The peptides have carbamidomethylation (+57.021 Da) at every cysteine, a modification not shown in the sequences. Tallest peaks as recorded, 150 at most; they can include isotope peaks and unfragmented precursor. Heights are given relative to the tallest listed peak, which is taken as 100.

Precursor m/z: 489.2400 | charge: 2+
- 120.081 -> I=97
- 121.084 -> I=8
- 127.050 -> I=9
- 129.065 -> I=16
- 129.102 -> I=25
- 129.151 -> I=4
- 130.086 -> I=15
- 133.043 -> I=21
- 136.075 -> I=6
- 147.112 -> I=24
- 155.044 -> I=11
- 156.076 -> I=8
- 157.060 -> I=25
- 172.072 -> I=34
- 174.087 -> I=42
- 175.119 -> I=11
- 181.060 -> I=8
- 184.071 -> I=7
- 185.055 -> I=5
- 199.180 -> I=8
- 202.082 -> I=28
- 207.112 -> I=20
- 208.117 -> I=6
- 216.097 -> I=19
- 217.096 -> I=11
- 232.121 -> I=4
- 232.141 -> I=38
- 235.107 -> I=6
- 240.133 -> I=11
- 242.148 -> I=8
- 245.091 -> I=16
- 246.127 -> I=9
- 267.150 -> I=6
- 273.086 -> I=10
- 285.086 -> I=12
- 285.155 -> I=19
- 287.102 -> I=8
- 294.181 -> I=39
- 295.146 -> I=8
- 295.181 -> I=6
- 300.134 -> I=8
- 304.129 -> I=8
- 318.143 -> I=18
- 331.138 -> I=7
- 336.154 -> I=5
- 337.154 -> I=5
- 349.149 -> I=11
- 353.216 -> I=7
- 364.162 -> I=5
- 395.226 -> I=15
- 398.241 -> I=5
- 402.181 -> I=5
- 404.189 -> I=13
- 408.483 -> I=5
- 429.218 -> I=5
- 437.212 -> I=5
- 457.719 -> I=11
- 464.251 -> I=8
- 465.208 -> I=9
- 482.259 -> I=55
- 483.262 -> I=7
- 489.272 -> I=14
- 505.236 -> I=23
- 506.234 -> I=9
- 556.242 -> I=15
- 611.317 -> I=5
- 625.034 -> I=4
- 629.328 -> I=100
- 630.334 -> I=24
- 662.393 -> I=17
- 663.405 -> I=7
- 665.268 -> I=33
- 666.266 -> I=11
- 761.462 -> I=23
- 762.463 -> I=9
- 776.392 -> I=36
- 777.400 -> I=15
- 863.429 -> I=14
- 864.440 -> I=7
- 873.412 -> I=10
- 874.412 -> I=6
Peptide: NSFFSTFK
P(correct): 99%
Modified residues: none | Elemental formula: C47H64N10O13 | Precursor mass error: +0.0 ppm | Backbone bonds with an ion: 7 of 7 | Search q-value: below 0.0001 | Source protein: Apolipoprotein A-IV (APOA4, P06727) | Protein positions: 352-359 | Cleavage: one end was not made by the enzyme
Identified fragments: 120.081 = imm F, 121.084 = imm F isotope, 129.102 = y1-H2O, 130.086 = y1-NH3, 147.112 = y1, 174.087 = a2, 184.071 = b2-H2O, 185.055 = b2-NH3, 202.082 = b2, 207.112 = int(SF-CO), 208.117 = int(SF-CO) isotope, 217.096 = int(SF-H2O), 235.107 = int(SF), 294.181 = y2, 295.181 = y2 isotope, 318.143 = int(FST-H2O), 331.138 = b3-H2O, 336.154 = int(FST), 349.149 = b3, 395.226 = y3, 464.251 = y4-H2O, 482.259 = y4, 483.262 = y4 isotope, 611.317 = y5-H2O, 629.328 = y5, 630.334 = y5 isotope, 776.392 = y6, 777.400 = y6 isotope, 863.429 = y7

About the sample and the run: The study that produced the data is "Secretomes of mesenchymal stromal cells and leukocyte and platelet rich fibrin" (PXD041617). The sample derives from Homo sapiens. The study compares the secreted proteome of human bone marrow mesenchymal stromal cells with that of leukocyte- and platelet-rich fibrin, an established growth-factor therapy, in the context of wound healing and regeneration. Conditioned media from three donors per group were analysed by label-free quantitative proteomics, with an additional pooled sample per group. Conditioned media (48 h supplement-free culture or L-PRF), 3 kDa ultrafiltration, BCA assay, 10 µg protein trypsin digested; 0.5 µg peptides on Ultimate 3000 nano-LC with Orbitrap Exploris 480, label-free quantitation. Sample conditions: material: L-PRF conditioned medium; extract: conditioned medium, 3 kDa ultrafiltration. The enzyme used for digestion was trypsin. The data were collected using HCD fragmentation.